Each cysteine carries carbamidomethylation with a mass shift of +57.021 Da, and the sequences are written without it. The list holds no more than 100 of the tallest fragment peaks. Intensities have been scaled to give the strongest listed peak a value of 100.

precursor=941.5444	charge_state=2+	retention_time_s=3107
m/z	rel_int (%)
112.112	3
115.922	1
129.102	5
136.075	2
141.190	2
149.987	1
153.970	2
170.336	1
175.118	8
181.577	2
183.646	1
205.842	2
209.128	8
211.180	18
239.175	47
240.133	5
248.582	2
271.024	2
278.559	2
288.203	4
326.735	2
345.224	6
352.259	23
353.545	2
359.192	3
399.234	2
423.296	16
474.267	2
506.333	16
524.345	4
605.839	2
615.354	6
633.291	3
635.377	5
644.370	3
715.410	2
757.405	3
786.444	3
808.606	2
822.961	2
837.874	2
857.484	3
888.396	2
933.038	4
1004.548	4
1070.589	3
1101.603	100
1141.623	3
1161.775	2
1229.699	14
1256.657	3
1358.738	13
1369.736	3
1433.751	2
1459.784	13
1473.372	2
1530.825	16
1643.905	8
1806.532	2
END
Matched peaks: 175.118 = y1, 211.180 = a2, 239.175 = b2, 288.203 = y2, 345.224 = y3, 352.259 = b3, 359.192 = int TEK, 423.296 = b4, 474.267 = y4, 506.333 = b5-H2O, 524.345 = b5, 615.354 = y12++, 635.377 = b6-H2O, 644.370 = y6, 715.410 = y7, 757.405 = y15-NH3++, 786.444 = y8, 857.484 = y9, 933.038 = p-NH3++, 1004.548 = y10, 1101.603 = y11, 1229.699 = y12, 1358.738 = y13, 1459.784 = y14, 1530.825 = y15, 1643.905 = y16
Interpretation: [+26.0157]-VLIATEKPFAAAAVEGIR (confidence 0.90)
Modified residues: an acetaldehyde adduct on the N-terminus
Monoisotopic mass: 1881.0724 Da
Explained intensity: 81%
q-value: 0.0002
Precursor neutral mass: 1881.074 Da

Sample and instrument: This one is from Prevotella intermedia ATCC 25611 = DSM 20706. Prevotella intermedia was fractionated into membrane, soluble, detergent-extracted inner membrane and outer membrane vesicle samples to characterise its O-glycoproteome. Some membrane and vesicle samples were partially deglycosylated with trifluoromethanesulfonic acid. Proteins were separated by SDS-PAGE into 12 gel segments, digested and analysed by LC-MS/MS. Protease: trypsin. Acquired on Orbitrap Fusion Lumos.